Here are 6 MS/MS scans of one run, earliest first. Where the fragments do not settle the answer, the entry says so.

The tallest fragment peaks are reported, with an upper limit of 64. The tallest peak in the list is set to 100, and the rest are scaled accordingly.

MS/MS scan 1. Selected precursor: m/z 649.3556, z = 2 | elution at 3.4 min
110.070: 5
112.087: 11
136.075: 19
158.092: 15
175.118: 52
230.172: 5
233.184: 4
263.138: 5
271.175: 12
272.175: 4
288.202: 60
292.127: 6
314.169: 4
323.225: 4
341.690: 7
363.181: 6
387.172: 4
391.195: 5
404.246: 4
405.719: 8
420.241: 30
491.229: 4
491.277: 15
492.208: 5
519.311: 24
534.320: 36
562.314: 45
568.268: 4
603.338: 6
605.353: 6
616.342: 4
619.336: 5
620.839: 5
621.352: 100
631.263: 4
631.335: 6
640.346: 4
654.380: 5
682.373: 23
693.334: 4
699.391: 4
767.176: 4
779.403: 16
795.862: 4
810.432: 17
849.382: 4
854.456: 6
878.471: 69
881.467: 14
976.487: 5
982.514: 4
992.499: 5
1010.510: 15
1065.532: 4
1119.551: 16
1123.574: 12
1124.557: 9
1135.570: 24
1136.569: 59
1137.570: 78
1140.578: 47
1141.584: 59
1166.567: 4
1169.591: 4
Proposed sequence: (+304.21)-DVYQAELR
ID confidence: near certain
Precursor mass error: -2.5 ppm
Matched intensity: 39%
Neutral mass: 1296.697 Da
Peaks accounted for:
112.087,imm. R-NH3
136.075,imm. Y
158.092,y1-NH3
175.118,y1
271.175,y2-NH3
288.202,y2
314.169,AEL internal
391.195,VYQ internal
420.241,b1
492.208,YQAE internal
519.311,b2
616.342,y5
640.346,p-H2O++
654.380,a3
682.373,b3
779.403,y6
810.432,b4
878.471,y7
881.467,b5
982.514,a6
992.499,b6-H2O
1010.510,b6

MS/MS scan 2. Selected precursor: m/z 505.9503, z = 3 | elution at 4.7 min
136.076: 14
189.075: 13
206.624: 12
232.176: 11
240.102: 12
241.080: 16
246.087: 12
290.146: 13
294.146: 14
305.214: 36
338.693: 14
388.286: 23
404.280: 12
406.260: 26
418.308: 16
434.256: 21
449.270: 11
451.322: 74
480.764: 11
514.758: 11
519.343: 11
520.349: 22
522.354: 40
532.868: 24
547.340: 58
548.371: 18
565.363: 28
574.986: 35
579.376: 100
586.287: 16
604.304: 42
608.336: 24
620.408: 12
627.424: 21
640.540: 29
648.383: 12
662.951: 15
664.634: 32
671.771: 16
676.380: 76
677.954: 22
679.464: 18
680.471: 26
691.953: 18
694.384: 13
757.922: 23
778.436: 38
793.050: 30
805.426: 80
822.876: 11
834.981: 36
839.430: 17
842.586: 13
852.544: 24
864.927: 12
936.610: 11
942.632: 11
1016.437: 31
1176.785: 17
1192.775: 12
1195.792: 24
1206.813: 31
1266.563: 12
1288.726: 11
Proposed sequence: (+304.21)-ELEEMGAK(+304.21) via the M+1 peak
ID confidence: near certain
Matched intensity: 38%
Neutral mass: 1514.829 Da (M+1 peak)
Peaks accounted for:
305.214,whole tag
406.260,a1
434.256,b1
451.322,y1
519.343,a2
520.349,a2 M+1
522.354,y2
547.340,b2
579.376,y3
648.383,a3
676.380,b3
757.922,p++
805.426,b4

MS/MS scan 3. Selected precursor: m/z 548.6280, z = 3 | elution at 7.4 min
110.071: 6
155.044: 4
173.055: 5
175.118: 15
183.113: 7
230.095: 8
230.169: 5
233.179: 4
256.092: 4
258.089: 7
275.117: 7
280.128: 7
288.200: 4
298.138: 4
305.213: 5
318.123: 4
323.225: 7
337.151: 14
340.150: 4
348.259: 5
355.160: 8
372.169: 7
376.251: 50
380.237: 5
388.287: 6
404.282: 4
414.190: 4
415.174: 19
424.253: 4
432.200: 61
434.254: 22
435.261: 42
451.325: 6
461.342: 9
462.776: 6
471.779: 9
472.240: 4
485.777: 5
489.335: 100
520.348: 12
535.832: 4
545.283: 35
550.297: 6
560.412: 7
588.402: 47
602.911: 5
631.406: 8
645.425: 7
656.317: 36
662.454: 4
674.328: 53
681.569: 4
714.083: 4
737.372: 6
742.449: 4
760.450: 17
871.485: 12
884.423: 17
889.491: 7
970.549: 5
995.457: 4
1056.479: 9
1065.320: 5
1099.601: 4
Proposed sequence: (+304.21)-ALVGDE(-18.01)VELPC(+57.02)R
ID confidence: very likely
Precursor mass error: -3.1 ppm
Matched intensity: 67%
Neutral mass: 1642.862 Da
Peaks accounted for:
173.055,GD internal
175.118,y1
230.095,PC(+57.02)-CO internal
258.089,PC(+57.02) internal
305.213,whole tag
318.123,y2-NH3
340.150,E(-18.01)VE internal
348.259,a1
376.251,b1
414.190,y3-H2O
415.174,y3-NH3
432.200,y3
461.342,a2
489.335,b2
545.283,y4
560.412,a3
588.402,b3
645.425,b4
656.317,y5-H2O
674.328,y5
742.449,b5-H2O
760.450,b5
871.485,b6
884.423,y7
970.549,b7
1056.479,y9
1099.601,b8

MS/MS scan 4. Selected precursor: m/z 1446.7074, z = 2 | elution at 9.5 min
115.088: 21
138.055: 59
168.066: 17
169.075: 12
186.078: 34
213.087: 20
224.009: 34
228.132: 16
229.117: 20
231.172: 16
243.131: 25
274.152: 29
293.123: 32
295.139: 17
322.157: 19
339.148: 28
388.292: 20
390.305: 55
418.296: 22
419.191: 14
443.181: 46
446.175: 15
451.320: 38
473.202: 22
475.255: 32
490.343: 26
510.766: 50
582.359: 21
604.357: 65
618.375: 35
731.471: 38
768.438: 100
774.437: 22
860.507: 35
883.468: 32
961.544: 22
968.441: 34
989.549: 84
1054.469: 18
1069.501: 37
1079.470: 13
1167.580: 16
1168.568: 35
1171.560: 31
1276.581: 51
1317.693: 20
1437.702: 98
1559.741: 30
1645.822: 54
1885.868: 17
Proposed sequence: (+304.21)-IAELEEEQSQGSTTNSDWMK(+304.21) via the M+1 peak
ID confidence: toss-up
Also possible: (+304.21)-IAELEEEQSQ(+0.98)GSTTNSDWMK(+304.21) (long shot); (+304.21)-IAELEEEQSQGSTTN(+0.98)SDWMK(+304.21) (long shot); (+304.21)-IAELEEEQ(+0.98)SQGSTTNSDWMK(+304.21) (long shot)
The extra dalton could be deamidation or an isotope peak.
Neutral mass: 2891.400 Da (M+1 peak)
Peaks accounted for, taking the likeliest candidate:
390.305,a1
418.296,b1
451.320,y1
473.202,EQSQ internal
582.359,y2
618.375,b3
731.471,b4
768.438,y3
860.507,b5
883.468,y4
989.549,b6
1167.580,y7-H2O
1168.568,y7-NH3
1437.702,p-NH3++
1885.868,y14-NH3

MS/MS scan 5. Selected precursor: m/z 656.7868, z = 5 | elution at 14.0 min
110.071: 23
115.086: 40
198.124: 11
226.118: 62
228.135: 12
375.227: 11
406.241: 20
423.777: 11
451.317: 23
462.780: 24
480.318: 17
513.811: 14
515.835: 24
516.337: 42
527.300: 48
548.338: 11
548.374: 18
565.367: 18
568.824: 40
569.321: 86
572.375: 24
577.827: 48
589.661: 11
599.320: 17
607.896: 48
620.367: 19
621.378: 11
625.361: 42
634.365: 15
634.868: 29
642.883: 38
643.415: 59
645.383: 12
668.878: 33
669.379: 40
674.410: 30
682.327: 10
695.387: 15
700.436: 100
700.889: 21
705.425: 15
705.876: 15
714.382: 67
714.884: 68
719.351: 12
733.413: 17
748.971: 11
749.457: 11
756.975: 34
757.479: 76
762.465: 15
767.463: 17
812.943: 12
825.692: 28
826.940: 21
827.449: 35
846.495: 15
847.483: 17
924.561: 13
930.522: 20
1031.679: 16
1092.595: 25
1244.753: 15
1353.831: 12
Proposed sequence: (+304.21)-IAANHLETLC(+57.02)PQIINAALALAARPK(+304.21) via the M+2 peak
ID confidence: near certain
Matched intensity: 68%
Neutral mass: 3278.898 Da (M+2 peak)
Peaks accounted for:
110.071,imm. H
198.124,PQ-CO internal
226.118,PQ internal
228.135,IN internal
406.241,b5++
423.777,y5++
451.317,y1
462.780,b6++
480.318,y6++
515.835,y7++
516.337,y7++ M+1
527.300,b7++
548.374,y2
568.824,b8-H2O++
569.321,b8-NH3++
572.375,y8++
577.827,b8++
607.896,y9++
625.361,b9-H2O++
634.365,b9++
634.868,b9++ M+1
643.415,y10++
674.410,b4
700.436,y11++
705.876,b10-NH3++
714.382,b10++
714.884,b10++ M+1
756.975,y12++
757.479,y12++ M+1
826.940,b12++
827.449,b12++ M+1
924.561,b6
930.522,y23+++

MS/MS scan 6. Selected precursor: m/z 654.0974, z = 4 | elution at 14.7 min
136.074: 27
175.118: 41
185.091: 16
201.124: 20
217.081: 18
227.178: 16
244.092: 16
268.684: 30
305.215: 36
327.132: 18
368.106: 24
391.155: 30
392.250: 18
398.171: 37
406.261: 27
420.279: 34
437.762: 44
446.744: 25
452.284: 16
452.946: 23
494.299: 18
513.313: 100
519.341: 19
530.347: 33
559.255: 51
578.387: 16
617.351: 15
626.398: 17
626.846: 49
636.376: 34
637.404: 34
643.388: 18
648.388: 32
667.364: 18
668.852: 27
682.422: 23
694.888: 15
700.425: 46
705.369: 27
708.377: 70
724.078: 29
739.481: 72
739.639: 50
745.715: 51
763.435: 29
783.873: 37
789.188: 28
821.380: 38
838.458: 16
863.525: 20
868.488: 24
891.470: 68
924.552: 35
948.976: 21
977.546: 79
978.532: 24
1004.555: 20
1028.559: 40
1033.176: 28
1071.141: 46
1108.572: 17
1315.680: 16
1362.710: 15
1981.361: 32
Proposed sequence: (+304.21)-TLENELDELDPDNALLPAGLR via the M+1 peak
ID confidence: near certain
Matched intensity: 24%
Neutral mass: 2612.360 Da (M+1 peak)
Peaks accounted for:
175.118,y1
305.215,whole tag
327.132,PDN internal
406.261,b1
513.313,y5
519.341,b2
626.398,y6
648.388,b3
739.481,y7
891.470,b5
924.552,y9
1004.555,b6

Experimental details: The sample material stems from Homo sapiens. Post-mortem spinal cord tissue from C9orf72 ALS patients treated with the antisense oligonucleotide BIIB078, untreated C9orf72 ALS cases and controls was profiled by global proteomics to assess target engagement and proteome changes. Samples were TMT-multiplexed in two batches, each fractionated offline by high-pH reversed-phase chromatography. Experimental condition: run type: fraction series; material: spinal cord tissue; extract: high-pH reversed-phase peptide fraction; fraction: 55. Enzymatic digestion was performed using trypsin. Recorded with HCD fragmentation (instrument: Orbitrap Astral).